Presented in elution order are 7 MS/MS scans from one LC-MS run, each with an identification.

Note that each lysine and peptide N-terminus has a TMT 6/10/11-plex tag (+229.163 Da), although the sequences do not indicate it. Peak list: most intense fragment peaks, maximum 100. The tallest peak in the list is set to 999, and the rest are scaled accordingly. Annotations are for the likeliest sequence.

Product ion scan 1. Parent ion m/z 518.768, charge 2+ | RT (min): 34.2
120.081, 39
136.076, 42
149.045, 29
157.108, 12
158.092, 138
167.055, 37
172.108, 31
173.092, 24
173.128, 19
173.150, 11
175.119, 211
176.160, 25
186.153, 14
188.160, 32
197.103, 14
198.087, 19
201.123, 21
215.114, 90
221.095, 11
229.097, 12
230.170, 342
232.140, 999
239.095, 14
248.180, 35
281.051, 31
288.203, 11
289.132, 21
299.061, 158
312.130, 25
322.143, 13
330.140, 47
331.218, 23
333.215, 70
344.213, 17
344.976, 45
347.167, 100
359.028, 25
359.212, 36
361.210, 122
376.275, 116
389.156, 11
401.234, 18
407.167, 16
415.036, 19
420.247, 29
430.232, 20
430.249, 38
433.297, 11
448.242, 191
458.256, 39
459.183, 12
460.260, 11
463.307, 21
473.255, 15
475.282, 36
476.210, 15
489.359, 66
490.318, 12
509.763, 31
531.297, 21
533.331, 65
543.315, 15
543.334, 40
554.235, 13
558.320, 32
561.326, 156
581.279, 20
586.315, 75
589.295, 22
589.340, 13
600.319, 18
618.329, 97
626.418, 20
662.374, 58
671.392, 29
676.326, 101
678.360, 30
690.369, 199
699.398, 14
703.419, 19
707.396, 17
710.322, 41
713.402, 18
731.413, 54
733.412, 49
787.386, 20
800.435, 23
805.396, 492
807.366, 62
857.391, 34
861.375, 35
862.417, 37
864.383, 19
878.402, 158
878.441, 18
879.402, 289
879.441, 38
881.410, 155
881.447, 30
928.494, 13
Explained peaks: 157.108: y1-H2O; 158.092: y1-NH3; 173.128: int(SL-CO); 175.119: y1; 201.123: int(SL); 215.114: y2-NH3; 230.170: whole tag; 232.140: y2; 330.140: y3-NH3; 333.215: a1; 347.167: y3; 361.210: b1; 420.247: a2; 430.232: b2-H2O; 448.242: b2; 459.183: y4-NH3; 476.210: y4; 509.763: parent-H2O^2; 533.331: a3; 543.315: b3-H2O; 561.326: b3; 589.295: y5; 662.374: a4; 676.326: y6; 690.369: b4; 787.386: b5-H2O; 805.396: b5; 862.417: b6
Interpretation: MSLEDGR
Est. probability: 99%
Runners-up: none
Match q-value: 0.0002
Residues the ladder does not order: none

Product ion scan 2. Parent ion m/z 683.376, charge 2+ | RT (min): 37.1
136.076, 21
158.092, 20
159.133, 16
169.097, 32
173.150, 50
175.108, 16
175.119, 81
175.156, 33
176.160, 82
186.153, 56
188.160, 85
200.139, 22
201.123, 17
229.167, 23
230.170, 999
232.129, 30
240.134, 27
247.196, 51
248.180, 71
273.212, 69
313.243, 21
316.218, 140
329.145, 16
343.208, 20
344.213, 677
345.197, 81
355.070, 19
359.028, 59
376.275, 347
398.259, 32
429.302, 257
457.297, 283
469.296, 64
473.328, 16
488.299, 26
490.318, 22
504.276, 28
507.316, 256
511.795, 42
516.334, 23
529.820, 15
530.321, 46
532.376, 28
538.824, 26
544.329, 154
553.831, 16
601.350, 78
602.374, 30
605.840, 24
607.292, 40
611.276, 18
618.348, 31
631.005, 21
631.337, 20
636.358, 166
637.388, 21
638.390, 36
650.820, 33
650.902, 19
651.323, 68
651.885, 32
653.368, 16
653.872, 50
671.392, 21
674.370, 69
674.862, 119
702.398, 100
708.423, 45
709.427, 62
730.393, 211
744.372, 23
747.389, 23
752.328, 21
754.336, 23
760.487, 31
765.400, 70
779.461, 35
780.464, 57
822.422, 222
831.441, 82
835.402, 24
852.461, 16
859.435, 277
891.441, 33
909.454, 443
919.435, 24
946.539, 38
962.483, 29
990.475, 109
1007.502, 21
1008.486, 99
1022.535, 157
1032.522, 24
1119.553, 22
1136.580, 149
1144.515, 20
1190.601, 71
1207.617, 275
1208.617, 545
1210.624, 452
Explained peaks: 201.123: int(IS); 230.170: whole tag; 316.218: a1; 344.213: b1; 376.275: y1; 429.302: a2; 457.297: b2; 507.316: y2; 516.334: a3; 544.329: b3; 601.350: b4; 618.348: y3-H2O; 636.358: y3; 674.370: parent-H2O^2; 674.862: parent-NH3^2; 702.398: a5; 730.393: b5; 747.389: y4-H2O; 765.400: y4; 822.422: y5; 831.441: a6; 859.435: b6; 891.441: y6-H2O; 909.454: y6; 962.483: a7; 990.475: b7; 1022.535: y7
Interpretation: NISGEEMK
Est. probability: 99%
Runners-up: none
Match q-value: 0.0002
Residues the ladder does not order: none

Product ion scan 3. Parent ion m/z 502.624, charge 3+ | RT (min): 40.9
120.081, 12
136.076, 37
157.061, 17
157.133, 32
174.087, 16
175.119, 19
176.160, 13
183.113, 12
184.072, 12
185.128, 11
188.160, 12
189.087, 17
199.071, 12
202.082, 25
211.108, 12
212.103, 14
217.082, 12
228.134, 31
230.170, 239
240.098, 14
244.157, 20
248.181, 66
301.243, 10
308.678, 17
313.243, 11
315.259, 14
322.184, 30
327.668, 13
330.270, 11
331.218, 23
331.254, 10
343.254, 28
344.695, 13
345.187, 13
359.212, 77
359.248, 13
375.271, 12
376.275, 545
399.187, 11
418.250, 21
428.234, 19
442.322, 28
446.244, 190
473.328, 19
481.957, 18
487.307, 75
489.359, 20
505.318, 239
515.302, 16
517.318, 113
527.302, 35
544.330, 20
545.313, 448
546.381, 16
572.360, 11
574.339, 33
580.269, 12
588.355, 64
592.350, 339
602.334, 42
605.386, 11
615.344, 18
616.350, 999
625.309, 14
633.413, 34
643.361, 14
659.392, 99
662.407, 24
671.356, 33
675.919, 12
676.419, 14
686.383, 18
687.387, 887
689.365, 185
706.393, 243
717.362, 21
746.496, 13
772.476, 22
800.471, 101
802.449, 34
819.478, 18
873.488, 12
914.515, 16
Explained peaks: 157.133: int(AL-CO); 174.087: int(NS-CO); 184.072: int(NS-H2O); 185.128: int(AL); 189.087: int(SE-CO); 199.071: int(SE-H2O); 202.082: int(NS); 217.082: int(SE); 228.134: int(LN); 230.170: whole tag; 244.157: y2-H2O^2; 331.218: a1; 344.695: y4-H2O^2; 345.187: y4-NH3^2; 359.212: b1; 359.248: y1-NH3; 376.275: y1; 418.250: a2; 428.234: b2-H2O; 446.244: b2; 487.307: y2-H2O; 505.318: y2; 517.318: a3; 527.302: b3-H2O; 545.313: b3; 574.339: y3-H2O; 588.355: a4; 592.350: y3; 616.350: b4; 659.392: a5; 687.387: b5; 689.365: y4-NH3; 706.393: y4; 772.476: a6; 800.471: b6; 802.449: y5-NH3; 819.478: y5; 873.488: y6-NH3; 914.515: b7
Interpretation: ESVAALNSEK
Est. probability: 99%
Runners-up: none
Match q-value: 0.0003
Organism: Drosophila melanogaster
Residues the ladder does not order: none

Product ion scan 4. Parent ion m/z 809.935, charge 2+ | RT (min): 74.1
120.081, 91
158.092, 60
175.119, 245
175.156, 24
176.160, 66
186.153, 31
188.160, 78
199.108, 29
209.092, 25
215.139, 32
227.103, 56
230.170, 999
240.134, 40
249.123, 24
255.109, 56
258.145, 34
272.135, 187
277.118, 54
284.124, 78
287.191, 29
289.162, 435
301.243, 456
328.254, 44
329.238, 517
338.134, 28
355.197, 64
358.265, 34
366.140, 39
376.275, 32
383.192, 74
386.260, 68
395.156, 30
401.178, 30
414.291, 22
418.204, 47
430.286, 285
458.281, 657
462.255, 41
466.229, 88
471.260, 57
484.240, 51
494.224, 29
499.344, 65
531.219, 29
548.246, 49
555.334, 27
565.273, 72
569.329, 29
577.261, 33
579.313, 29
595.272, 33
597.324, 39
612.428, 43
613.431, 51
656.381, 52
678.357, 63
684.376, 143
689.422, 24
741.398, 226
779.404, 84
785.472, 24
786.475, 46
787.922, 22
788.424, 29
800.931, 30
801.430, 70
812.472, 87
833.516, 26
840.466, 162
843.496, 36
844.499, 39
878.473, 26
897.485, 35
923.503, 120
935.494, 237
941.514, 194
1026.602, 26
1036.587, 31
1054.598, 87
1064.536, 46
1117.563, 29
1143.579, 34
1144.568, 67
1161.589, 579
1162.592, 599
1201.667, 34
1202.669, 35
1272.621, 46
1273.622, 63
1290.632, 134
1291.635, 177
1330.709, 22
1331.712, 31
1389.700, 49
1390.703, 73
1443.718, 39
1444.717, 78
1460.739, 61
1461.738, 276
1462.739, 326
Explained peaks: 120.081: F immonium; 158.092: y1-NH3; 175.119: y1; 199.108: int(EP-CO); 209.092: int(EP-H2O); 215.139: int(TL); 227.103: int(EP); 230.170: whole tag; 240.134: int(GVT-H2O); 249.123: int(FE-CO); 258.145: int(GVT); 272.135: y2-NH3; 277.118: int(FE); 284.124: int(PEG); 289.162: y2; 301.243: a1; 329.238: b1; 383.192: int(PEGV); 401.178: y3-NH3; 418.204: y3; 430.286: a2; 458.281: b2; 484.240: int(PEGVT); 548.246: y4-NH3; 555.334: b3; 565.273: y4; 597.324: int(PEGVTL); 656.381: a4; 678.357: y5; 684.376: b4; 741.398: b5; 779.404: y6; 800.931: parent-H2O^2; 812.472: a6; 840.466: b6; 878.473: y7; 923.503: b7-H2O; 935.494: y8; 941.514: b7; 1026.602: a8; 1036.587: b8-H2O; 1054.598: b8; 1064.536: y9; 1143.579: y10-H2O; 1144.568: y10-NH3; 1161.589: y10; 1162.592: y10 iso1; 1201.667: b9; 1202.669: b9 iso1; 1272.621: y11-H2O; 1273.622: y11-H2O iso1; 1290.632: y11; 1291.635: y11 iso1; 1330.709: b10; 1331.712: b10 iso1
Interpretation: VEPEGVTLFENR
Est. probability: 99%
Runners-up: none
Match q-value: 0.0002
Residues the ladder does not order: none

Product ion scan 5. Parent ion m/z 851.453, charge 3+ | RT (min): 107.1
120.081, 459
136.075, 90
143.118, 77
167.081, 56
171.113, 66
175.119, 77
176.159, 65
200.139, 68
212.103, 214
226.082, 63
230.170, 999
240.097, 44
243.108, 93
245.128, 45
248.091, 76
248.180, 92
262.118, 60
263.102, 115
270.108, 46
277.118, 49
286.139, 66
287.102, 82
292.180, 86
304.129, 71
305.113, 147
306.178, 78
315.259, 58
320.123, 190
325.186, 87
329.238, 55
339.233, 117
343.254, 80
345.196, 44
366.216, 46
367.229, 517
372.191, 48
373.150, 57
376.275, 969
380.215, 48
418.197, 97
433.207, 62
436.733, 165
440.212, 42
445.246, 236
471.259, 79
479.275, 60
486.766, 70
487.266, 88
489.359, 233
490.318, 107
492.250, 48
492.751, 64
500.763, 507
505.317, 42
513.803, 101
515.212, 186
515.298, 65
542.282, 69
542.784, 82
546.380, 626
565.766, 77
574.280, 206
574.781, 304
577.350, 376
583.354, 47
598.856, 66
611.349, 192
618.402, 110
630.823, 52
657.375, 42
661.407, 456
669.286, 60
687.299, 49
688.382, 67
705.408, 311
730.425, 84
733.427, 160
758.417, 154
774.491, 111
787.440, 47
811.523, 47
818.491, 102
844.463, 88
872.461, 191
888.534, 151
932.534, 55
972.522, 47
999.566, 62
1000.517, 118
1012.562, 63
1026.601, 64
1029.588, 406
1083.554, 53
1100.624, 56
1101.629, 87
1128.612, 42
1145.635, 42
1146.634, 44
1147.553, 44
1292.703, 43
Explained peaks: 120.081: F immonium; 143.118: int(GL-CO); 171.113: int(GL); 230.170: whole tag; 243.108: int(NQ); 245.128: int(PF); 262.118: int(FN); 277.118: int(FE); 286.139: int(IDG); 306.178: b3^2; 339.233: a1; 367.229: b1; 376.275: y1; 436.733: b5^2; 489.359: y2; 492.250: b6-NH3^2; 500.763: b6^2; 546.380: y3; 565.766: b7-NH3^2; 574.280: b7^2; 583.354: a3; 611.349: b3; 630.823: b8^2; 661.407: y4; 730.425: a4; 758.417: b4; 774.491: y5; 844.463: a5; 872.461: b5; 888.534: y6; 972.522: a6; 999.566: y7-NH3; 1000.517: b6; 1083.554: b7-CH4SO; 1128.612: y8-NH3; 1145.635: y8; 1146.634: y8 iso1; 1147.553: b7; 1292.703: y9
Interpretation: HPFFNQM(ox)LFEQNIDGLK
Est. probability: 99%
Runners-up: none
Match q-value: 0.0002
Organism: Drosophila melanogaster
Residues the ladder does not order: P2-F3, E10-Q11

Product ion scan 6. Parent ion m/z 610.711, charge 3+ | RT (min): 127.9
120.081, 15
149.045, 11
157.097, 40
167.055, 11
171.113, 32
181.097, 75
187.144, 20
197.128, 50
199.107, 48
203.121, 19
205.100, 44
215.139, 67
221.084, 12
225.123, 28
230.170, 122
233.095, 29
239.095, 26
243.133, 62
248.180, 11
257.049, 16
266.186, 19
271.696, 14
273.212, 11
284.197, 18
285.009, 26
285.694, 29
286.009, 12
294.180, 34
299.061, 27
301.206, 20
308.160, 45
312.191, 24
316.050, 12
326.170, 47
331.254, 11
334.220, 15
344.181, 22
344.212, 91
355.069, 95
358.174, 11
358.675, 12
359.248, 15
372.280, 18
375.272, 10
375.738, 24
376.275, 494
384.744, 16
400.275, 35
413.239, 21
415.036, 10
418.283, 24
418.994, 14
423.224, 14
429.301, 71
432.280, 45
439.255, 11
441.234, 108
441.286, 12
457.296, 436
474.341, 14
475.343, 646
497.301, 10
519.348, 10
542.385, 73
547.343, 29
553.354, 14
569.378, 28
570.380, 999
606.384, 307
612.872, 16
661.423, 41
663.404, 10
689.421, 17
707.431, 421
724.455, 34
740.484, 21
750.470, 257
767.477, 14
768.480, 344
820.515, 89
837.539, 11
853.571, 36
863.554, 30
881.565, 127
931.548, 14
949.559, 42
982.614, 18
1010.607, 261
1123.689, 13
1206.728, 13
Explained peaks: 171.113: int(PT-CO); 181.097: int(PT-H2O); 187.144: int(TI-CO); 197.128: int(TI-H2O); 199.107: int(PT); 205.100: int(TM-CO); 215.139: int(TI); 225.123: int(IE-H2O); 230.170: whole tag; 233.095: int(TM); 243.133: int(IE); 294.180: int(IPT-H2O); 312.191: int(IPT); 326.170: int(TIE-H2O); 344.181: int(TIE); 344.212: b1; 359.248: y1-NH3; 376.275: y1; 429.301: a2; 441.234: int(PTIE); 457.296: b2; 475.343: y2; 542.385: a3; 553.354: b3-NH3; 570.380: b3; 606.384: y3; 689.421: y4-H2O; 707.431: y4; 740.484: a5; 750.470: b5-H2O; 768.480: b5; 820.515: y5; 853.571: a6; 863.554: b6-H2O; 881.565: b6; 931.548: y6-H2O; 949.559: y6; 982.614: a7; 1010.607: b7; 1123.689: b8; 1206.728: b9-H2O
Interpretation: NLIPTIEITMVK
Est. probability: 99%
Runners-up: none
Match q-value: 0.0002
Organism: Drosophila melanogaster
Residues the ladder does not order: P4-T5

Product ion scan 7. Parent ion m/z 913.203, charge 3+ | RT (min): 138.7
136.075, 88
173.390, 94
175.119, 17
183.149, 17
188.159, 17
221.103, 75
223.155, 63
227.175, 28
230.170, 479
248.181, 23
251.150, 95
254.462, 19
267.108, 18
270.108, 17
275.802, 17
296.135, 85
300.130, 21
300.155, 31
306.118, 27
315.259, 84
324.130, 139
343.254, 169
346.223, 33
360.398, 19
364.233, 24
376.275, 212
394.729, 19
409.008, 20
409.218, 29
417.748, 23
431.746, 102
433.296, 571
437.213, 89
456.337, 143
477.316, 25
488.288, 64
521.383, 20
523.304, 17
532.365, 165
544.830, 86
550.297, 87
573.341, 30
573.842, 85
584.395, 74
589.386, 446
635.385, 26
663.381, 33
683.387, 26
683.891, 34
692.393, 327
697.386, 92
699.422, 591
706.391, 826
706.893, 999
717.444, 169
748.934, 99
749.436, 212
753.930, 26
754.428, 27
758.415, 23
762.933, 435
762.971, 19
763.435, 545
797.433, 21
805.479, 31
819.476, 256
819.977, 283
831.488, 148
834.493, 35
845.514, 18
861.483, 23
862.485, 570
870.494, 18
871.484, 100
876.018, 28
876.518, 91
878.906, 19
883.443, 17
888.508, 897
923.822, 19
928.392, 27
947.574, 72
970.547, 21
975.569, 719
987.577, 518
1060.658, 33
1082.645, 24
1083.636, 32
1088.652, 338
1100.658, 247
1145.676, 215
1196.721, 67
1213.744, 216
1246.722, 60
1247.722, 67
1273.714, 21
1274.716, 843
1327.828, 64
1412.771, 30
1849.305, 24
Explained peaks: 136.075: Y immonium; 223.155: int(HL-CO); 227.175: int(LI); 230.170: whole tag; 251.150: int(HL); 267.108: int(EH); 300.130: int(GNQ); 300.155: int(IGE); 306.118: int(GEH-H2O); 315.259: a1; 324.130: int(GEH); 343.254: b1; 364.233: int(HLL); 376.275: y1; 433.296: y2; 437.213: int(IGEH); 456.337: b2; 477.316: int(HLLL); 532.365: y3; 584.395: b3; 589.386: y4; 697.386: b10-H2O^2; 699.422: b4; 706.391: b10^2; 706.893: b10^2 iso1; 717.444: y5; 753.930: b11-H2O^2; 754.428: b11-H2O^2 iso1; 762.933: b11^2; 763.435: b11^2 iso1; 819.476: b12^2; 819.977: b12^2 iso1; 831.488: y6; 834.493: a5; 862.485: b5; 871.484: y7-NH3; 876.018: b13^2; 888.508: y7; 947.574: a6; 970.547: y8-NH3; 975.569: b6; 987.577: y8; 1060.658: a7; 1083.636: y9-NH3; 1088.652: b7; 1100.658: y9; 1145.676: b8; 1196.721: y10-NH3; 1213.744: y10; 1246.722: a9; 1247.722: a9 iso1; 1274.716: b9
Interpretation: LLQDYLIGEHLLLVGNQGVGK
Est. probability: 99%
Runners-up: none
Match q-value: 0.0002
Organism: Drosophila melanogaster
Residues the ladder does not order: none

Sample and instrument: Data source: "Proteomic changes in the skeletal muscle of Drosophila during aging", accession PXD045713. The origin of the sample is Drosophila melanogaster. Experimental condition: run type: fraction series; strain: w1118; material: thorax (skeletal muscle), male; mixed conditions: age 1 week and 8 weeks; fraction: 10. Enzyme used for proteolysis: trypsin. Precursors were fragmented using HCD; instrument: Orbitrap Fusion.